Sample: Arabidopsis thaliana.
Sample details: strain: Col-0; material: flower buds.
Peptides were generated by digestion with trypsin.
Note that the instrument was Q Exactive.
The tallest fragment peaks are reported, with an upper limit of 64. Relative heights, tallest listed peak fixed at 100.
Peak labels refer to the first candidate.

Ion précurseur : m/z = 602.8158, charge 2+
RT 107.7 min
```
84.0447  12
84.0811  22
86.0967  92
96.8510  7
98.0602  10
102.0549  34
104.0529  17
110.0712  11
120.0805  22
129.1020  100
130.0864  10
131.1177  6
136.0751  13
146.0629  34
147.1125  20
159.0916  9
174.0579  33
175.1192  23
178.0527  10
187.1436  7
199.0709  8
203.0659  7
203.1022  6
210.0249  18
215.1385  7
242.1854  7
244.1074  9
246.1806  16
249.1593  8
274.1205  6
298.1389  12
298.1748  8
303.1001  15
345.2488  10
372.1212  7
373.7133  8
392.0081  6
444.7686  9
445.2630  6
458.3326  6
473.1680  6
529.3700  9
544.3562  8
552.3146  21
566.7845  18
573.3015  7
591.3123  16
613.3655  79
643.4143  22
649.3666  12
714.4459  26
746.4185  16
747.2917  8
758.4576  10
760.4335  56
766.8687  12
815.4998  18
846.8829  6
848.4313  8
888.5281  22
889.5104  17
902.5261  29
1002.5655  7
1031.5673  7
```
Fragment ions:
mz,ion
147.1125,y1 +K
246.1806,y2 +V
345.2488,y3 +V
458.3326,y4 +L
529.3700,y5 +A
643.4143,y6 +N
714.4459,y7 +A
815.4998,y8 +T
902.5261,y9 +S
1031.5673,y10 +E
174.0579,b1 +[Acetyl]-M
303.1001,b2 +E
747.2917,b7
129.1020,y1-H2O
130.0864,y1-NH3
372.1212,b3-H2O
473.1680,b4-H2O
146.0629,a1
84.0447,Imm-E-H2O
84.0811,Imm-K-NH3
86.0967,Imm-L/I
102.0549,Imm-E
104.0529,Imm-M
First choice: [Acetyl]-MESTANALVVK (prob. 99%)
PTMs: acetylation on the N-terminus
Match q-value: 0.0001
Measured neutral mass: 1203.617 Da